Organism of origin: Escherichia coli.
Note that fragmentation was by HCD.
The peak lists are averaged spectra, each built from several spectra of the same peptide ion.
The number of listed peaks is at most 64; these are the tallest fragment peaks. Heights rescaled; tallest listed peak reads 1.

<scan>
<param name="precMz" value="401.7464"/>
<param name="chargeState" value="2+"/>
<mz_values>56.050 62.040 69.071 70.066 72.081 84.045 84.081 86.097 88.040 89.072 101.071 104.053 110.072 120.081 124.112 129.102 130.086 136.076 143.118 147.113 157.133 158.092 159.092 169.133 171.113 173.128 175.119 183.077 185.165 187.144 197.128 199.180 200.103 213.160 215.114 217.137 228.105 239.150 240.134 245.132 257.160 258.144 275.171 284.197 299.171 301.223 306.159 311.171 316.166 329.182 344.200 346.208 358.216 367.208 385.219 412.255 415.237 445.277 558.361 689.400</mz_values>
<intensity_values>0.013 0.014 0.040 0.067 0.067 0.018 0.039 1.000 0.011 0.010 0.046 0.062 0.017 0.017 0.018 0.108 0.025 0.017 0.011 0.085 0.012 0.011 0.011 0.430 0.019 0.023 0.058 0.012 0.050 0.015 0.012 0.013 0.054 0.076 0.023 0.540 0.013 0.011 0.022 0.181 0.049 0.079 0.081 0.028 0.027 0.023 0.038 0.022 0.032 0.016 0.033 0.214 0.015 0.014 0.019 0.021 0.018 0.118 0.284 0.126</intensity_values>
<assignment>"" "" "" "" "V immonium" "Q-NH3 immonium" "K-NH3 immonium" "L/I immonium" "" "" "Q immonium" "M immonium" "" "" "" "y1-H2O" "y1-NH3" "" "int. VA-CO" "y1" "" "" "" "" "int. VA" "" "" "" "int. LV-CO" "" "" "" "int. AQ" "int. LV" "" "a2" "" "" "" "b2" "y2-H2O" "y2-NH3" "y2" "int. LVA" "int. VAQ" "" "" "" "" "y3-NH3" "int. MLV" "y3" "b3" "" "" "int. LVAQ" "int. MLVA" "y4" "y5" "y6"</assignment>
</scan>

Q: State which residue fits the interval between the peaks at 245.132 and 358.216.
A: gap=113.084; residue=leucine or isoleucine (L/I); residue mass=113.084

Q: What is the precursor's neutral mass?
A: Computed: 801.478 Da. Method: (m/z − 1.00728) × 2.

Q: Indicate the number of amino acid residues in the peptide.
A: It has 7 residues.

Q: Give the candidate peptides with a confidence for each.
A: {"IMLVAQK": "99%"}

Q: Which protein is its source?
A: Lon protease (lon, P0A9M0), residues 50 to 56.

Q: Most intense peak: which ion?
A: Ion L/I immonium is the peak at m/z 86.097: the immonium ion of leucine or isoleucine.